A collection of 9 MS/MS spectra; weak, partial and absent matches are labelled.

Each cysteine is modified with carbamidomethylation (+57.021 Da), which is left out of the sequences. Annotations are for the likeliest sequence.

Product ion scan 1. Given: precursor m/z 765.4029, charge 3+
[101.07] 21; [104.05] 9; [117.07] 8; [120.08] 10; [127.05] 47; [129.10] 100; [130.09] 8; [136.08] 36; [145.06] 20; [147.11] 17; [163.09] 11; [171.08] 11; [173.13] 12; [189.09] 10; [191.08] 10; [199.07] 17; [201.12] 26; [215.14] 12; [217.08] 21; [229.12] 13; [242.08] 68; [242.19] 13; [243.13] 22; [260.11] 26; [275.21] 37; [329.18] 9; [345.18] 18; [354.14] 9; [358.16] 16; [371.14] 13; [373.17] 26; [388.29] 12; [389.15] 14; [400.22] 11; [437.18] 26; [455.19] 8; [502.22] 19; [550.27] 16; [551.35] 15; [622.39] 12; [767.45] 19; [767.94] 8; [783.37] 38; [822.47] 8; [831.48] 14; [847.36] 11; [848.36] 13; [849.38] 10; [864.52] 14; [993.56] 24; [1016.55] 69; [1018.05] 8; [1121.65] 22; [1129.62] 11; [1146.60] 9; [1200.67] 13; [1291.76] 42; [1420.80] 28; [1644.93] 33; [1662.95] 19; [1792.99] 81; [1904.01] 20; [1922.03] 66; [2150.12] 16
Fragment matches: 147.11 y1 +K; 275.21 y2 +K; 388.29 y3 +L; 551.35 y4 +Y; 622.39 y5 +A; 864.52 y7 +EL; 993.56 y8 +E; 1121.65 y9 +K; 129.10 y1-H2O; 130.09 y1-NH3; 101.07 imm Q; 104.05 imm M; 136.08 imm Y
Proposed peptide: ADLEM[+15.9949]QIENLKEELAYLKK (prob. 90%)
Intensity explained: 23% | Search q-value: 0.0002 | Source protein: Keratin, type I cytoskeletal 17 (KRT17, Q04695) | Order not fixed by the main ion series: A1-L10, E13-L14

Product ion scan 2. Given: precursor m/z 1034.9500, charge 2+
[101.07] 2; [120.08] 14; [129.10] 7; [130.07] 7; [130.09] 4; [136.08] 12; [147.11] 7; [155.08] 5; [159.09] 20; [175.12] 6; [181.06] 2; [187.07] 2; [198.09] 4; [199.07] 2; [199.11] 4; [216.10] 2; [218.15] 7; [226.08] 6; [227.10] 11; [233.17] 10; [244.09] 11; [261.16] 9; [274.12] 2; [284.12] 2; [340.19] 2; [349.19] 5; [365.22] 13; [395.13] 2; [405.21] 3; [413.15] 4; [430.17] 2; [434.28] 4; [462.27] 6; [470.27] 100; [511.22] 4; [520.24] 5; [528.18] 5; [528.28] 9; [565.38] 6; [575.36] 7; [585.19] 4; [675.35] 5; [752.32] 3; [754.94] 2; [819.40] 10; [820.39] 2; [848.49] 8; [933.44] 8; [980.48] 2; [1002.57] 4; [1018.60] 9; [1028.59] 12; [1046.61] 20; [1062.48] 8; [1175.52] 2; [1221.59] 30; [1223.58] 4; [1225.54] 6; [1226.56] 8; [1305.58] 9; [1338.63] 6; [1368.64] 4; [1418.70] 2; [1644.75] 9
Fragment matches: 147.11 y1 +K; 218.15 y2 +A; 365.22 y3 +F; 528.28 y4 +Y; 675.35 y5 +F; 819.40 y7 +GS; 933.44 y8 +N; 1062.48 y9 +E; 1225.54 y10 +Y; 1338.63 y11 +L; 244.09 b2 +QD; 430.17 b3 +W; 129.10 y1-H2O; 130.09 y1-NH3; 226.08 b2-H2O; 413.15 b3-NH3; 528.18 b4-NH3; 585.19 b5-NH3; 101.07 a1; 216.10 a2; 520.24 LYEN internal; 120.08 imm F; 136.08 imm Y; 159.09 imm W
Proposed peptide: QDWDGELYENGSFYFAK (prob. 99%)
Intensity explained: 34% | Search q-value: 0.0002 | Source protein: N-acylneuraminate cytidylyltransferase (CMAS, Q8NFW8) | Order not fixed by the main ion series: Q1-D2, D4-E6, G11-S12

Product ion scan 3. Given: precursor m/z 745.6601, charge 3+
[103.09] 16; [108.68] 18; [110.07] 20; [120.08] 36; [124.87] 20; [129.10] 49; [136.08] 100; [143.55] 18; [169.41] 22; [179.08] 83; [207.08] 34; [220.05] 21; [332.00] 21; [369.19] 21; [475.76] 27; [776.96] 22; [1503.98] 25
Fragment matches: 369.19 y6++; 129.10 y1-H2O; 110.07 imm H; 136.08 imm Y
Proposed peptide: KPSYHGYNQM[+15.9949]M[+15.9949]ECLPGYK (prob. 60%)

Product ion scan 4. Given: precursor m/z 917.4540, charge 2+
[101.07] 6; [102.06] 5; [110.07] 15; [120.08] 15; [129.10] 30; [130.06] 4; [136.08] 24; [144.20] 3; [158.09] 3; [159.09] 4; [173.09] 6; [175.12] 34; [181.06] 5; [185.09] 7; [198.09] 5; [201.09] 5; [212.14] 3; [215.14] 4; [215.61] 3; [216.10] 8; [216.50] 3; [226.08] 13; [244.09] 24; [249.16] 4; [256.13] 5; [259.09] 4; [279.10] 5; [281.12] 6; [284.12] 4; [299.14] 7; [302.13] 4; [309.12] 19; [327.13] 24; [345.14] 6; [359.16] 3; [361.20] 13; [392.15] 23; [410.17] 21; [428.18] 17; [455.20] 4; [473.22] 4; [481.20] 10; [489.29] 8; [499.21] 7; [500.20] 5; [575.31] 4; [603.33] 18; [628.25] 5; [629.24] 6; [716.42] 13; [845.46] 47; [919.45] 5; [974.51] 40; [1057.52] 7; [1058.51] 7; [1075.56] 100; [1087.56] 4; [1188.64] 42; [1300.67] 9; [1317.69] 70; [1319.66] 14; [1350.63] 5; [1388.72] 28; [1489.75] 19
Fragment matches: 175.12 y1 +R; 361.20 y2 +W; 489.29 y3 +K; 603.33 y4 +N; 716.42 y5 +I; 845.46 y6 +E; 974.51 y7 +E; 1075.56 y8 +T; 1188.64 y9 +L; 1317.69 y10 +E; 1388.72 y11 +A; 1489.75 y12 +T; 244.09 b2 +EN; 345.14 b3 +T; 158.09 y1-NH3; 1057.52 y8-H2O; 1058.51 y8-NH3; 1300.67 y10-NH3; 226.08 b2-H2O; 327.13 b3-H2O; 428.18 b4-H2O; 499.21 b5-H2O; 500.20 b5-NH3; 628.25 b6-H2O; 629.24 b6-NH3; 102.06 a1; 216.10 a2; 173.09 TA internal; 201.09 AE internal; 215.14 LT internal; 259.09 EE internal; 284.12 TAE-H2O internal; 302.13 TAE internal; 473.22 ELTE internal; 159.09 imm W
Proposed peptide: ENTTAELTEEINKWR (prob. 99%)
Intensity explained: 70% | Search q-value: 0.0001 | Source protein: Hyaluronan mediated motility receptor (HMMR, O75330) | Order not fixed by the main ion series: E1-N2

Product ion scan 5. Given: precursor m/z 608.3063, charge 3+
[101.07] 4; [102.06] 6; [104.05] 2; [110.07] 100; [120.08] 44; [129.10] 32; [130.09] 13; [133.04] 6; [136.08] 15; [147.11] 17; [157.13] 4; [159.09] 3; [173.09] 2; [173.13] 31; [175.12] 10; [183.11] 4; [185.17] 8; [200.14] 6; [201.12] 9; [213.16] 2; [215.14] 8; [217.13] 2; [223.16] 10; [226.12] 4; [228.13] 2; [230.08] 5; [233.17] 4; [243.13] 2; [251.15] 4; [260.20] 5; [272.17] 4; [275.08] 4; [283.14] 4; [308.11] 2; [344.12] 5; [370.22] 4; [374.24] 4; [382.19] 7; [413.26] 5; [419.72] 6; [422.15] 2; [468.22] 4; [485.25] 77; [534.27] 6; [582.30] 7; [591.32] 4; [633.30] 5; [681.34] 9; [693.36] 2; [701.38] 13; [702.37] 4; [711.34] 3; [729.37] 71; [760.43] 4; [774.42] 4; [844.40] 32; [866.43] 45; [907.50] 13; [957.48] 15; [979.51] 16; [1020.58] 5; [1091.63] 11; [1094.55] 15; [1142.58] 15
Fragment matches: 147.11 y1 +K; 260.20 y2 +L; 374.24 y3 +N; 534.27 y4 +C; 681.34 y5 +F; 844.40 y6 +Y; 957.48 y7 +I; 1094.55 y8 +H; 370.22 b3 +RNV; 485.25 b4 +D; 582.30 b5 +P; 729.37 b6 +F; 866.43 b7 +H; 979.51 b8 +I; 1142.58 b9 +Y; 129.10 y1-H2O; 130.09 y1-NH3; 468.22 b4-NH3; 283.14 b5-NH3++; 701.38 a6; 200.14 NL-CO internal; 223.16 HI-CO internal; 228.13 NL internal; 251.15 HI internal; 275.08 CN internal; 308.11 FC internal; 382.19 PFH internal; 422.15 FCN internal; 110.07 imm H; 120.08 imm F; 133.04 imm C(cam); 136.08 imm Y
Proposed peptide: RNVDPFHIYFCNLK (prob. 99%)
Intensity explained: 77% | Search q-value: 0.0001 | Source protein: tRNA methyltransferase 10 homolog C (TRMT10C, Q7L0Y3) | Order not fixed by the main ion series: R1-V3

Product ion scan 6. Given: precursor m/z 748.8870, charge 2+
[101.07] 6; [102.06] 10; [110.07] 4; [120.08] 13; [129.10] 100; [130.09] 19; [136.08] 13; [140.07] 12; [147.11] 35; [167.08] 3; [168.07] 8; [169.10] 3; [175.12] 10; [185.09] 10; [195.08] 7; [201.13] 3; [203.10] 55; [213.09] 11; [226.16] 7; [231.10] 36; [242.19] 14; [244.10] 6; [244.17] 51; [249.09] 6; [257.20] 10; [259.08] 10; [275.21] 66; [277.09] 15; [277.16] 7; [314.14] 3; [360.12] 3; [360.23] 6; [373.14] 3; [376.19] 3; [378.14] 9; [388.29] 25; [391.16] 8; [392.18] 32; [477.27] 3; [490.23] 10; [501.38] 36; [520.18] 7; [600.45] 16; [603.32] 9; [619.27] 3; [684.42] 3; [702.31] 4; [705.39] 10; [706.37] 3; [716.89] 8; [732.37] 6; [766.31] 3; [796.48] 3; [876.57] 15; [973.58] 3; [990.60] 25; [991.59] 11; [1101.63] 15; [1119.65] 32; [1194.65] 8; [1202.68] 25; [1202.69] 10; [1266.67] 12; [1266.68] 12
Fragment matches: 147.11 y1 +K; 275.21 y2 +K; 388.29 y3 +I; 501.38 y4 +L; 600.45 y5 +V; 876.57 y7 +EF; 990.60 y8 +N; 1119.65 y9 +E; 1266.67 y10 +M[+15.9949]; 231.10 b2 +TE; 378.14 b3 +M[+15.9949]; 129.10 y1-H2O; 130.09 y1-NH3; 257.20 y2-H2O; 973.58 y8-NH3; 1101.63 y9-H2O; 1202.68 y10-CH4SO; 213.09 b2-H2O; 314.14 b3-CH4SO; 360.12 b3-H2O; 203.10 a2; 716.89 prec-CH4SO++; 242.19 IK internal; 244.10 EN internal; 249.09 EM[+15.9949]-CO internal; 259.08 EM[+15.9949]-H2O internal; 277.09 EM[+15.9949] internal; 360.23 FVL internal; 373.14 ENE internal; 391.16 NEF internal; 490.23 NEFV internal; 520.18 EM[+15.9949]EN internal; 102.06 imm E; 120.08 imm F
Proposed peptide: TEM[+15.9949]ENEFVLIKK (prob. 99%)
Intensity explained: 71% | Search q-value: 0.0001 | Source protein: Keratin, type II cytoskeletal 8 (KRT8, P05787) | Order not fixed by the main ion series: T1-E2, E6-F7

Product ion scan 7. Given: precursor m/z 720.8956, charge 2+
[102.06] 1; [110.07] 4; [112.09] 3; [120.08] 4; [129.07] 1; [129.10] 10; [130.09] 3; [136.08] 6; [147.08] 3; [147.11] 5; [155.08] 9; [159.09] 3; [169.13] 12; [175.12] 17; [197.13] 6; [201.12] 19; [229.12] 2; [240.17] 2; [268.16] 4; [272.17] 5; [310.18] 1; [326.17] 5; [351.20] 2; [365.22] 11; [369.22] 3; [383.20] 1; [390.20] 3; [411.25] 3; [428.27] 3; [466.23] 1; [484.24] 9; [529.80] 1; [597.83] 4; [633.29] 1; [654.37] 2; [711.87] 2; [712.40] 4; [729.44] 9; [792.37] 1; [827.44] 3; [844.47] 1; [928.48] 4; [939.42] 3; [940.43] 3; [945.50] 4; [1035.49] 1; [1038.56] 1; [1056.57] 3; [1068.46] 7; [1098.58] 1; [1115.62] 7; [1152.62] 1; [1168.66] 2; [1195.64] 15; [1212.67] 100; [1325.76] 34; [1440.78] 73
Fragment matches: 175.12 y1 +R; 428.27 y3 +PR; 729.44 y6 +TTV; 365.22 y6++; 844.47 y7 +D; 945.50 y8 +T; 529.80 y9++ +L; 1115.62 y10 +G; 1212.67 y11 +P; 1325.76 y12 +I; 229.12 b2 +DI; 326.17 b3 +P; 383.20 b4 +G; 411.25 y3-NH3; 827.44 y7-NH3; 928.48 y8-NH3; 1098.58 y10-NH3; 1195.64 y11-NH3; 597.83 y11-H2O++; 654.37 y12-H2O++; 201.12 a2; 1440.78 prec; 155.08 PG internal; 169.13 VP-CO internal; 197.13 VP internal; 268.16 IPG internal; 369.22 PGLT internal; 484.24 PGLTD internal; 112.09 imm R-NH3
Proposed peptide: DIPGLTDTTVPRR (prob. 99%)
Intensity explained: 81% | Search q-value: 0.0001 | Source protein: Small ribosomal subunit protein eS6 (RPS6, P62753) | Order not fixed by the main ion series: T8-V10, P11-R12

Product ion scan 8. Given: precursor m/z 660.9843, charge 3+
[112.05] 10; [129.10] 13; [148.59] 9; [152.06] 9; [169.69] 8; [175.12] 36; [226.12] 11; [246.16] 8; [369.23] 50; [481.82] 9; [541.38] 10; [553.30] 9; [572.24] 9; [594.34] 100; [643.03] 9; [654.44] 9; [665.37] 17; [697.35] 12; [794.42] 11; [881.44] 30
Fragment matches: 175.12 y1 +R; 369.23 y3 +PP; 594.34 y5 +PQ; 665.37 y6 +A; 794.42 y7 +E; 226.12 PQ internal
Proposed peptide: QKTPGNGDGGSTSEAPQPPR (prob. 90%)
Intensity explained: 60% | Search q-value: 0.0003 | Source protein: Mortality factor 4-like protein 2 (MORF4L2, Q15014) | Order not fixed by the main ion series: Q1-S13, P16-Q17

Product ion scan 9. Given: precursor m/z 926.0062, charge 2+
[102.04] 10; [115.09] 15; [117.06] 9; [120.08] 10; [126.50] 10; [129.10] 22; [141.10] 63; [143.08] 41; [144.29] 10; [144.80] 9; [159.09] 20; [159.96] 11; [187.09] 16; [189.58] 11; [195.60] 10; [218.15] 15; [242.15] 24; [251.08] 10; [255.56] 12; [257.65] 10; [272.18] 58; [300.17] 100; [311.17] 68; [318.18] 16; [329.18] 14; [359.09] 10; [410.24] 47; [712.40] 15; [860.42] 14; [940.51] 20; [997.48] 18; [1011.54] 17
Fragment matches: 940.51 y7; 300.17 b2 +WL; 129.10 y1-H2O; 272.18 a2; 120.08 imm F; 159.09 imm W
Proposed peptide: WLLAAAGVEFEEKFIK (prob. 60%)

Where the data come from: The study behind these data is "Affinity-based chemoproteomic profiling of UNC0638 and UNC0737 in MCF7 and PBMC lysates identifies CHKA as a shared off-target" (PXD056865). Species: Homo sapiens. Digestion enzyme: trypsin. Instrument | Q Exactive. Multiply charged fragments may be listed at their singly charged m/z, since the data were charge-deconvoluted.